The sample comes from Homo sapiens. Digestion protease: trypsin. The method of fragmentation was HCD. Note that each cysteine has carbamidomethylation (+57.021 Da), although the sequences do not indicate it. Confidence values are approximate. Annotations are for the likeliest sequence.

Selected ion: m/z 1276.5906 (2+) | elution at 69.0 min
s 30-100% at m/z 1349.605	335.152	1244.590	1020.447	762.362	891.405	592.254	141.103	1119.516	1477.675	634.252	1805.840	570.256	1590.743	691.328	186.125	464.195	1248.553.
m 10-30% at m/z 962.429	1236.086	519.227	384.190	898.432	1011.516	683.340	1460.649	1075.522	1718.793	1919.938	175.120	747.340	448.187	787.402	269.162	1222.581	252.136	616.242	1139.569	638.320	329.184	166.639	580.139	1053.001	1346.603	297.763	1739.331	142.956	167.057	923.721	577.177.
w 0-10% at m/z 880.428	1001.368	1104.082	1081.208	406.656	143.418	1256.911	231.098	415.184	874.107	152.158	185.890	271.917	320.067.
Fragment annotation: 175.120 [y1 +R] | 335.152 [y2 +C] | 464.195 [y3 +E] | 592.254 [y4 +Q] | 691.328 [y5 +V] | 762.362 [y6 +A] | 891.405 [y7 +E] | 1020.447 [y8 +E] | 1119.516 [y9 +V] | 1248.553 [y10 +E] | 1805.840 [y15] | 519.227 [b4] | 634.252 [b5 +D] | 747.340 [b6 +L] | 616.242 [b5-H2O] | 329.184 [int(LQS)]
Top hit: (carb)-KMESDLTQLQSEVEEAVQECR
Confidence: 0.98
Modifications: carbamylation on the N-terminus
Chemical formula: C102H170N30O42S2
Calculated monoisotopic mass: 2551.1530 Da
Matched intensity: 43%
Protein match: Myosin-6 (MYH6, P13533)
Protein positions: 1731-1751
Species: Homo sapiens
Precursor neutral mass: 2551.167 Da